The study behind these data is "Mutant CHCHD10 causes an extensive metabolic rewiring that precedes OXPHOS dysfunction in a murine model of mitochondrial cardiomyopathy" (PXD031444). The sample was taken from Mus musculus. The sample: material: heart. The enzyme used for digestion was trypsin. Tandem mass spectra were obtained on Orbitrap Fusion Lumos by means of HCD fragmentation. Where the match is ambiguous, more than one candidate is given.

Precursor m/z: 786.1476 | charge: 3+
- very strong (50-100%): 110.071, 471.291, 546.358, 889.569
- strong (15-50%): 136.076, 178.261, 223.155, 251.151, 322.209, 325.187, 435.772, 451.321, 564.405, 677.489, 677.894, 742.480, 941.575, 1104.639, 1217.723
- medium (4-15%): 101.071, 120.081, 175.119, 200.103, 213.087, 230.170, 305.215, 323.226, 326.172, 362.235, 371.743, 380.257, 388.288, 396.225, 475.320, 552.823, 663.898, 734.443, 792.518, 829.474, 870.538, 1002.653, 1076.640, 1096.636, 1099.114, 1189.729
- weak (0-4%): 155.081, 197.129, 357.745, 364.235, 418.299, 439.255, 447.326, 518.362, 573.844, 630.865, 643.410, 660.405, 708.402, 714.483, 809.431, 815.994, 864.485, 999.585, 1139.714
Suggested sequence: (+304.21)-GLAPVQAYLHIPDIIK(+304.21)
ID confidence: almost certain
Modified residues: a TMTpro tag on the N-terminus and a TMTpro tag on K16
Elemental formula: C99[13C]14H184N22[15N]4O27
Explained intensity: 71%
Neutral mass: 2355.421 Da
Assignments: 101.071 -> Imm-Q; 110.071 -> Imm-H; 136.076 -> Imm-Y; 197.129 -> int PV; 200.103 -> int QA; 213.087 -> int PD; 223.155 -> int LH-CO; 251.151 -> int LH; 305.215 -> intact tag; 325.187 -> int PVQ; 326.172 -> int IPD; 362.235 -> b1; 364.235 -> int LHI; 396.225 -> int APVQ; 439.255 -> int IPDI; 447.326 -> a2; 451.321 -> y1; 475.320 -> b2; 518.362 -> a3; 546.358 -> b3; 564.405 -> y2; 643.410 -> b4; 677.489 -> y3; 677.894 -> b10 2+; 714.483 -> a5; 734.443 -> b11 2+; 742.480 -> b5; 792.518 -> y4; 870.538 -> b6; 889.569 -> y5; 941.575 -> b7; 1002.653 -> y6; 1076.640 -> a8; 1104.639 -> b8; 1139.714 -> y7; 1189.729 -> a9; 1217.723 -> b9